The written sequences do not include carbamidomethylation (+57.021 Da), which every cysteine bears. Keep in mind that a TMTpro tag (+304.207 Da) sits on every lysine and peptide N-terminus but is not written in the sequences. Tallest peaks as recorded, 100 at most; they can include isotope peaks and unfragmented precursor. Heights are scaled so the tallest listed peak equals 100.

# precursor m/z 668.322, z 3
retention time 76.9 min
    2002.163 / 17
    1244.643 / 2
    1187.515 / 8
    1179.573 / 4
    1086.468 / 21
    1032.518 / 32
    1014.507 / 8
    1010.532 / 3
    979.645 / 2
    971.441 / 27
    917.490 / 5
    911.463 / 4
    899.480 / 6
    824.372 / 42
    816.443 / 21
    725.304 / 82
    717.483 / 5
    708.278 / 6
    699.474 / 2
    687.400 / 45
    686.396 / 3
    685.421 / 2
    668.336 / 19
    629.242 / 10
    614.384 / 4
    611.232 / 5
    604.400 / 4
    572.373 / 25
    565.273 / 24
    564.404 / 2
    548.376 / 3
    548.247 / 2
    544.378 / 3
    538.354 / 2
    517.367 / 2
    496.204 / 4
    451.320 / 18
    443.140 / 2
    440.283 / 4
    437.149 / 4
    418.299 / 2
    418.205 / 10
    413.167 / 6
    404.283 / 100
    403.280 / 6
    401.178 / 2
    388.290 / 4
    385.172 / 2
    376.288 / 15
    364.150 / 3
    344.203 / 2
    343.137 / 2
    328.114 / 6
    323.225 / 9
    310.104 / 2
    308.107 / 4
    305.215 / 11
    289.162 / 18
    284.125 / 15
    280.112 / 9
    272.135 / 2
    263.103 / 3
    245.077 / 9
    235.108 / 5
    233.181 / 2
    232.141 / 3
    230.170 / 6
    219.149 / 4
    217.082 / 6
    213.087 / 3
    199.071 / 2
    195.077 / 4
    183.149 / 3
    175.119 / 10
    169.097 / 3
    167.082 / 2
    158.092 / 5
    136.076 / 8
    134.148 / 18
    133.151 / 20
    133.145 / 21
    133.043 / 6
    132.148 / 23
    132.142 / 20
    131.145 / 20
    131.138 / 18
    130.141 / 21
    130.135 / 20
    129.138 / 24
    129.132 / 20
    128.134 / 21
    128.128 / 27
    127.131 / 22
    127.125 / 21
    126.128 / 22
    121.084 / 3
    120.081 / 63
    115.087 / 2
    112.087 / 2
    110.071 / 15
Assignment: VPADETDFVCFEGGR
Probability correct: 99%
Next best: none
Monoisotopic mass: 2001.9427 Da | Residues the ladder does not order: P2-A3
Assigned peaks:
112.087 imm R-NH3
120.081 imm F
121.084 imm F M+1
126.128 reporter ion
127.125 reporter ion
127.131 reporter ion
128.128 reporter ion
128.134 reporter ion
129.132 reporter ion
129.138 reporter ion
130.135 reporter ion
130.141 reporter ion
131.138 reporter ion
131.145 reporter ion
132.142 reporter ion
132.148 reporter ion
133.043 imm C(cam)
133.145 reporter ion
133.151 reporter ion
134.148 reporter ion
158.092 y1-NH3
169.097 internal PA
175.119 y1
199.071 internal TD-H2O
217.082 internal TD
232.141 y2
235.108 internal DF-CO
245.077 internal DE
263.103 internal DF
272.135 y3-NH3
280.112 internal CF-CO
284.125 internal PAD
289.162 y3
305.215 intact tag
308.107 internal CF
364.150 internal TDF
376.288 a1
401.178 y4-NH3
404.283 b1
413.167 internal PADE
418.205 y4
437.149 internal CFE
544.378 a3
548.247 y5-NH3
565.273 y5
572.373 b3
629.242 internal PADETD
687.400 b4
708.278 y6-NH3
725.304 y6
816.443 b5
824.372 y7
899.480 b6-H2O
917.490 b6
971.441 y8
1014.507 b7-H2O
1032.518 b7
1086.468 y9
1187.515 y10

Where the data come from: Organism: Rattus norvegicus. Sample details: material: hippocampus; time: young adult (8 weeks old at start); tmt mix: ethanol gavage and water gavage rats; fraction: 12. The digesting enzyme was trypsin. Recorded on Q Exactive HF.